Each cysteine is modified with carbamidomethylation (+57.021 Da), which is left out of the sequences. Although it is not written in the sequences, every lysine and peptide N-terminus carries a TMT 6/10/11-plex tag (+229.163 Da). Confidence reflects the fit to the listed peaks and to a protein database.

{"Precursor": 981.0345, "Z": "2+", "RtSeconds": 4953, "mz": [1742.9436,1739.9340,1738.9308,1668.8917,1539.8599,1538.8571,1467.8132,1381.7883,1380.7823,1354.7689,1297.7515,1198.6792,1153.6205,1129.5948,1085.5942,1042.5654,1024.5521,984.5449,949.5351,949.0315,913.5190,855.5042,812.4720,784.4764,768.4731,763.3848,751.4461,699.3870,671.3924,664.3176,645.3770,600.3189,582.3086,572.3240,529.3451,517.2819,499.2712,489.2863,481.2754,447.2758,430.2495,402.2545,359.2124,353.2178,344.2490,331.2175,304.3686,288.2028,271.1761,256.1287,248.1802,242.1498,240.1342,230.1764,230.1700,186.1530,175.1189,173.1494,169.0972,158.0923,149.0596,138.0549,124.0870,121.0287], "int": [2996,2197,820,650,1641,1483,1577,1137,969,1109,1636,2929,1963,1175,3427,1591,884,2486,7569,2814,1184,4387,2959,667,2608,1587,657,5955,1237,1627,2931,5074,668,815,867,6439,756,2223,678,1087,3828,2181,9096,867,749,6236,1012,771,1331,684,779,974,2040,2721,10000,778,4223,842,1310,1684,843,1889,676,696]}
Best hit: EASM[Oxidation]VITESPAALQLR (near certain)
Modifications: oxidation on M4
Theoretical neutral mass: 1960.0502 Da
Cleavages seen: 12 of 15
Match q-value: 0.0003
Observed mass: 1960.054 Da
Annotation: y1-NH3+ at 158.0923, int(PA) at 169.0972, y1+ at 175.1189, intact tag at 230.1700, int(PAA) at 240.1342, int(LQ) at 242.1498, int(SPA) at 256.1287, y2-NH3+ at 271.1761, y2+ at 288.2028, a1+ at 331.2175, int(PAAL) at 353.2178, b1+ at 359.2124, a2+ at 402.2545, b2+ at 430.2495, int(PAALQ) at 481.2754, a3+ at 489.2863, b3-H2O+ at 499.2712, b3+ at 517.2819, y4+ at 529.3451, b4-CH4SO+ at 600.3189, b4+ at 664.3176, b5-CH4SO+ at 699.3870, y7-NH3+ at 751.4461, b5+ at 763.3848, y7+ at 768.4731, b6-CH4SO+ at 812.4720, y8+ at 855.5042, b7-CH4SO+ at 913.5190, precursor-CH4SO++ at 949.0315, y9+ at 984.5449, b8-CH4SO+ at 1042.5654, y10+ at 1085.5942, b9-CH4SO+ at 1129.5948, y11+ at 1198.6792, y12+ at 1297.7515, y13-CH4SO+ at 1380.7823, y13-CH4SO+ iso1 at 1381.7883, y14-CH4SO+ at 1467.8132, y15-CH4SO+ at 1538.8571, y15-CH4SO+ iso1 at 1539.8599

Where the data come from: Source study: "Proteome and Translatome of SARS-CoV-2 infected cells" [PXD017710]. Organism of origin: Homo sapiens. The sample: run type: fraction series; material: cells; fraction: 4. Protease: trypsin. Instrument = Q Exactive HF; fragmentation = HCD.